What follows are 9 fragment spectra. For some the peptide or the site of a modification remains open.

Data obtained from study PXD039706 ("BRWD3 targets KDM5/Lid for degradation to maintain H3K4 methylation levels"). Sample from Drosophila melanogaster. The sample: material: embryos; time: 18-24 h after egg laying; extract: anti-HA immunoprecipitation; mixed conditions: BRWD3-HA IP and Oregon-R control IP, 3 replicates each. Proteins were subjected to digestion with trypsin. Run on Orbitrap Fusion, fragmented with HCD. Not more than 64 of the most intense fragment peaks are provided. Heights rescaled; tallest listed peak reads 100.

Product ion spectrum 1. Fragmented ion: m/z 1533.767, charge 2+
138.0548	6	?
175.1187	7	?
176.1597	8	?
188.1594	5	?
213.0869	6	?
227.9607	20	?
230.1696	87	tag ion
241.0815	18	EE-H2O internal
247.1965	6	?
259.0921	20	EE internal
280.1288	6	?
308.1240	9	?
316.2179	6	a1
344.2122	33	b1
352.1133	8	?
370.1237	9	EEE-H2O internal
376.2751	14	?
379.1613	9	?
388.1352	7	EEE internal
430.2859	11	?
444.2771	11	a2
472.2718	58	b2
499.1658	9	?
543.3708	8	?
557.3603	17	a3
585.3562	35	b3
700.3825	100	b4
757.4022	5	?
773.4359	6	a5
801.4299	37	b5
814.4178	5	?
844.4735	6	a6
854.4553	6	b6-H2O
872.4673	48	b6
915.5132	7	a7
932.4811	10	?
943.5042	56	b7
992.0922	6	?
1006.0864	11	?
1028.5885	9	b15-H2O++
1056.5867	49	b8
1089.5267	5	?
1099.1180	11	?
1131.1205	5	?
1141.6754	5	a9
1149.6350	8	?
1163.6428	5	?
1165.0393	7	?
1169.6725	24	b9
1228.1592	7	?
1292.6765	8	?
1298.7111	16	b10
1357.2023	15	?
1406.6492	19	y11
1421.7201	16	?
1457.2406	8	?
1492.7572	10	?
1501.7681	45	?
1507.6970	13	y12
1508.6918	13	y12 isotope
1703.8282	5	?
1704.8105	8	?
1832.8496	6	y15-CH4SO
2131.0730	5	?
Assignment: [+229.1629]-NQIDTAALIEM[+15.9949]LTGK[+229.1629]GEEEEEEAA with an M+1 precursor
Posterior probability: 99%
Molecular formula: C123[13C]8H215N29[15N]2O50S | Share of listed intensity explained: 68% | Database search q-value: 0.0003

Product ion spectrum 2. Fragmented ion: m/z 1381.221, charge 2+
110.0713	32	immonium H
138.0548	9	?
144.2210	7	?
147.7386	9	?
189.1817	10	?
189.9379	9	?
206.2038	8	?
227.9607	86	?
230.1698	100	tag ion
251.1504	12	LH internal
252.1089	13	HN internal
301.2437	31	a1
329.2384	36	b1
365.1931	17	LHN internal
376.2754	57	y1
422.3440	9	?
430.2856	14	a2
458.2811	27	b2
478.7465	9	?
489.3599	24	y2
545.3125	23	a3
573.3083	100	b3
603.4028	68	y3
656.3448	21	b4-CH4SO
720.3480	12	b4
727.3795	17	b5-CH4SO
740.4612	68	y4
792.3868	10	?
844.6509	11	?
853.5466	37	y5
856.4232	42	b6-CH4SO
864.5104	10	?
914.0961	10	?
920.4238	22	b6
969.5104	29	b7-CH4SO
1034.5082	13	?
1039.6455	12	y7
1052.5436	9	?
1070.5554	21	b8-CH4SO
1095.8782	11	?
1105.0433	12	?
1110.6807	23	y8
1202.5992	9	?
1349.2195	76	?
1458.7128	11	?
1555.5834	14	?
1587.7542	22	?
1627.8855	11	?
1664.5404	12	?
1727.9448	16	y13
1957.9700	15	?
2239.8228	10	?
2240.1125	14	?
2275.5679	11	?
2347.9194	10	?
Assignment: [+229.1629]-VEDM[+15.9949]AELTC[+57.0215]LNEASVLHNIK[+229.1629] with an M+1 precursor
Posterior probability: 99%
Molecular formula: C112[13C]8H200N28[15N]2O39S2 | Share of listed intensity explained: 66% | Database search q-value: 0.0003

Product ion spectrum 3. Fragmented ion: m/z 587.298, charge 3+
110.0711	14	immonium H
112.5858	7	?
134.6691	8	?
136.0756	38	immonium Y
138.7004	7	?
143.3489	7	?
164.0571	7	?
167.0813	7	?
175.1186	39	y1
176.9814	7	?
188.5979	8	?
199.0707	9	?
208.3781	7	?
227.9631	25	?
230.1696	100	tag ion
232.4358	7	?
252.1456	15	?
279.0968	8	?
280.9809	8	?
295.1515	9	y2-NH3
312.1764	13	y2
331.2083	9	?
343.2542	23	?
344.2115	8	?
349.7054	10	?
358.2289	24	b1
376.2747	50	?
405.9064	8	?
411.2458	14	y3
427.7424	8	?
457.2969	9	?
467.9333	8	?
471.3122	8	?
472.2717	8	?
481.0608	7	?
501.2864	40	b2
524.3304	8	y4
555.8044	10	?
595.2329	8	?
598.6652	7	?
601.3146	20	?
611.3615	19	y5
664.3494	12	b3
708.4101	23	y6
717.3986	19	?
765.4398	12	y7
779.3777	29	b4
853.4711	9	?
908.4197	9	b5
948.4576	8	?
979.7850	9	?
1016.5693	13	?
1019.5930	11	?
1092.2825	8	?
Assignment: [+229.1629]-QE[+14.0157]YDESGPSIVHR
Posterior probability: 90%
Molecular formula: C73[13C]4H119N20[15N]O26 | Share of listed intensity explained: 49% | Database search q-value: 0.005

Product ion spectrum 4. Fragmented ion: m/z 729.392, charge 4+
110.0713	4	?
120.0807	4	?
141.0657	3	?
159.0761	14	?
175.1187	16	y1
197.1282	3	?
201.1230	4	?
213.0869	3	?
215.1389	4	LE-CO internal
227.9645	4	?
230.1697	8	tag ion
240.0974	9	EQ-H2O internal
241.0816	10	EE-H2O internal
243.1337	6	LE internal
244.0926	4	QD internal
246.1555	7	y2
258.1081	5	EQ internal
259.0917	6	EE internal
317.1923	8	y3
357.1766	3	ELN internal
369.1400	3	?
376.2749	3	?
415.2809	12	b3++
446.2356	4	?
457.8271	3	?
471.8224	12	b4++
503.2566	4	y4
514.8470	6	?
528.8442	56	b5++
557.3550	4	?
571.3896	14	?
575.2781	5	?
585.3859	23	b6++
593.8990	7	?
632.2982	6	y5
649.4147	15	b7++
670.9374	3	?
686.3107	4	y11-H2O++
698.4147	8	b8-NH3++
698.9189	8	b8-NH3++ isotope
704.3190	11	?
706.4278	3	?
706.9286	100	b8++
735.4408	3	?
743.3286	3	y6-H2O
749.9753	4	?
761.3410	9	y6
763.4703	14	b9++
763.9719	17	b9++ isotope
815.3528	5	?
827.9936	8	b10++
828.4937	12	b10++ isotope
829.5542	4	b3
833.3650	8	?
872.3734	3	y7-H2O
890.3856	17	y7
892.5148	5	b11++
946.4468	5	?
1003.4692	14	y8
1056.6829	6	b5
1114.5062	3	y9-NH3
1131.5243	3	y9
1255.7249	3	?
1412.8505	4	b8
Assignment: [+229.1629]-K[+229.1629]LELNIQDLEEQLEEEE[+57.0215]AAR
Posterior probability: 25%
Alternatives: [+229.1629]-K[+229.1629]LELNIQDLEEQLE[+57.0215]EEEAAR (20%); [+229.1629]-K[+229.1629]LELNIQDLEEQLEE[+57.0215]EEAAR (15%); [+229.1629]-K[+229.1629]LELNIQDLEEQLEEE[+57.0215]EAAR (15%)

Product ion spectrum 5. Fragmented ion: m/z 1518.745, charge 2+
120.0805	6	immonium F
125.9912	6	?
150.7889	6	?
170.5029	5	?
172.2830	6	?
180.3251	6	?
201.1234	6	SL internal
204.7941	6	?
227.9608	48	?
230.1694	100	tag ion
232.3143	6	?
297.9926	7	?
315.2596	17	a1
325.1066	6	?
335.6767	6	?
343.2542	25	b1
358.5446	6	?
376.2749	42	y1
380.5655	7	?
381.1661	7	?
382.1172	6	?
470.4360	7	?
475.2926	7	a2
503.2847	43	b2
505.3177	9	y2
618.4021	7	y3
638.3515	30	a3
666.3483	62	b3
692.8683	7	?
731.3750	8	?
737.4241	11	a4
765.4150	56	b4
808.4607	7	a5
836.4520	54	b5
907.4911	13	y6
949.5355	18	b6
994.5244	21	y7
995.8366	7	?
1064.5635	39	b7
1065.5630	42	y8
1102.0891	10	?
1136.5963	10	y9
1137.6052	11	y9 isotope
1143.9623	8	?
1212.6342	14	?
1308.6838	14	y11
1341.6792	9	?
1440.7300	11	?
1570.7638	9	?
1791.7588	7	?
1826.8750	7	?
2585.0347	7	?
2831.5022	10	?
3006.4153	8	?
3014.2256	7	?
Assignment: [+229.1629]-LC[+57.0215]YVALDFEQEMATAASS[+27.9949]SSLEK[+229.1629]
Posterior probability: 30%
Alternatives: [+229.1629]-LC[+57.0215]YVALDFEQEMATAASSS[+27.9949]SLEK[+229.1629] (30%); [+229.1629]-LC[+57.0215]YVALDFEQEMATAASSSS[+27.9949]LEK[+229.1629] (30%)

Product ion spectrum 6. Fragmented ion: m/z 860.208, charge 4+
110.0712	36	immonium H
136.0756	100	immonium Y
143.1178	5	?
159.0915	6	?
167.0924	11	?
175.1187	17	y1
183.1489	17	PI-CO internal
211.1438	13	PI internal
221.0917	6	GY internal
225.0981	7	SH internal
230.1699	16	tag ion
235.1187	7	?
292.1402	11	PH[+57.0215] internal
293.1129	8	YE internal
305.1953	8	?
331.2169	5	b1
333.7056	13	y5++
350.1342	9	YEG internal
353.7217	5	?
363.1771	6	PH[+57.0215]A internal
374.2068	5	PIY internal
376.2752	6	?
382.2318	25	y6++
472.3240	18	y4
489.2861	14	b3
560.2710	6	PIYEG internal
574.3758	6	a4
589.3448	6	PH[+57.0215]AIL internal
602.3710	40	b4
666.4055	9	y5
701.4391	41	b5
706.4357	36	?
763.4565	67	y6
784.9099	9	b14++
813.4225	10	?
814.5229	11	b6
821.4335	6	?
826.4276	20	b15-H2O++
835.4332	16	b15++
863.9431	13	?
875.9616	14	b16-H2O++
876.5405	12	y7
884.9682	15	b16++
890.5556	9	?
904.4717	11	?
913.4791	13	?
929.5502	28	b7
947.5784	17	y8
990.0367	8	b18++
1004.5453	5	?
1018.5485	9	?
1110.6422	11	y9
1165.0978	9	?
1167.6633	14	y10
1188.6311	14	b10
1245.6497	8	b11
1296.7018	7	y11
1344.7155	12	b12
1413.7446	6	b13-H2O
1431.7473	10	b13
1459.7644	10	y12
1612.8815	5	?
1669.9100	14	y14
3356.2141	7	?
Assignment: [+229.1629]-TTGIVLDSGDGVSHTVPIYEGYALPH[+57.0215]AILR
Posterior probability: 75%

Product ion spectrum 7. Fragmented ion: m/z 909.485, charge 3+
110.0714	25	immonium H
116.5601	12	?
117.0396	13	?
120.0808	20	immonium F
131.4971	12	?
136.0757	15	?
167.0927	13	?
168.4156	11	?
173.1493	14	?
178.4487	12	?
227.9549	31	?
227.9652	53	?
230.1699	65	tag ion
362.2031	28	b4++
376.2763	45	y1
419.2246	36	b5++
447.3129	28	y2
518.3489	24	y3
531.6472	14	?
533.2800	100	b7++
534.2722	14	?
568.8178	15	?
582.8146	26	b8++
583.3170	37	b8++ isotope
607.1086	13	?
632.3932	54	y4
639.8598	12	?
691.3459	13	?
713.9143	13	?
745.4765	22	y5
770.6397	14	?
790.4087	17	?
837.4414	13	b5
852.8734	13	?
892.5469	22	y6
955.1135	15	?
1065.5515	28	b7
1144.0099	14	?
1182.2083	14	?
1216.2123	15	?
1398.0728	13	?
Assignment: [+229.1629]-LGEH[+57.0215]NIDVLEGNEQFINAAK[+229.1629]
Posterior probability: 70%
Alternatives: [+229.1629]-LGE[+57.0215]HNIDVLEGNEQFINAAK[+229.1629] (5%)

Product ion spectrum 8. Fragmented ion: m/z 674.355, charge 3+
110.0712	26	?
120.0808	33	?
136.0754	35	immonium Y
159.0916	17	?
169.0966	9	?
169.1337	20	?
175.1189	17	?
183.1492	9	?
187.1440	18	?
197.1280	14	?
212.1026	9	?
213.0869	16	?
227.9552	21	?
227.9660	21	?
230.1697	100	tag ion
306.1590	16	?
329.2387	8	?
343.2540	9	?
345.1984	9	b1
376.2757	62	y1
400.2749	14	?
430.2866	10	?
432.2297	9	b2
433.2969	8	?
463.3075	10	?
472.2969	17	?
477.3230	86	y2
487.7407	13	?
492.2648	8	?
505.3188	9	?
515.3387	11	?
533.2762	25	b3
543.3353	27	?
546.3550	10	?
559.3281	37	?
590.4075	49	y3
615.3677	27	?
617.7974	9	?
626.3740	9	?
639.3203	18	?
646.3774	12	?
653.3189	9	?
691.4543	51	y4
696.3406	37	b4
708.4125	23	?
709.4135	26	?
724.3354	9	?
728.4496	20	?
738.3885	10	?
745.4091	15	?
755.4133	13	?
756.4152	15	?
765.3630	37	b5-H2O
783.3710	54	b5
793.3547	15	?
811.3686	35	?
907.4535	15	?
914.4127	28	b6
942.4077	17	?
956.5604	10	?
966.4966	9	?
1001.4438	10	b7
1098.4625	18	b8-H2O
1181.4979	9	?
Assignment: [+229.1629]-DSTYSMSS[+27.9949]TLTLTK[+229.1629]
Posterior probability: 70%
Alternatives: [+229.1629]-DSTYSMSST[+27.9949]LTLTK[+229.1629] (15%); [+229.1629]-DSTYSMS[+27.9949]STLTLTK[+229.1629] (5%)

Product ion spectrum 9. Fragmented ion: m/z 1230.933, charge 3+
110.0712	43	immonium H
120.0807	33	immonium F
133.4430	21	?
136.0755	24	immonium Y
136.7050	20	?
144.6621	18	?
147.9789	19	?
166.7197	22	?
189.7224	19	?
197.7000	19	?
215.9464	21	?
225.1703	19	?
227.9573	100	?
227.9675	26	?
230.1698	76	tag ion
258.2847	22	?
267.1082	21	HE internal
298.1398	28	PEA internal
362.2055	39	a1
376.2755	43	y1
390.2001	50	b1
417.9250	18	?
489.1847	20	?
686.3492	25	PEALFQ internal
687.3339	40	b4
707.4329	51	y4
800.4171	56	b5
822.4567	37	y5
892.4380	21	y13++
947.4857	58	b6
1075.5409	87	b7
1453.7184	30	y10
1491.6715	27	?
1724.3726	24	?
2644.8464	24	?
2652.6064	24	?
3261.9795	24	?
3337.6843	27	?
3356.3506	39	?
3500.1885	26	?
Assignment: [+229.1629]-C[+57.0215]PEALFQPSFLGMEAC[+57.0215]GIHETTYN[+0.9840]SIMK[+229.1629]
Posterior probability: 90%
Molecular formula: C157[13C]8H254N36[15N]2O49S4 | Share of listed intensity explained: 57%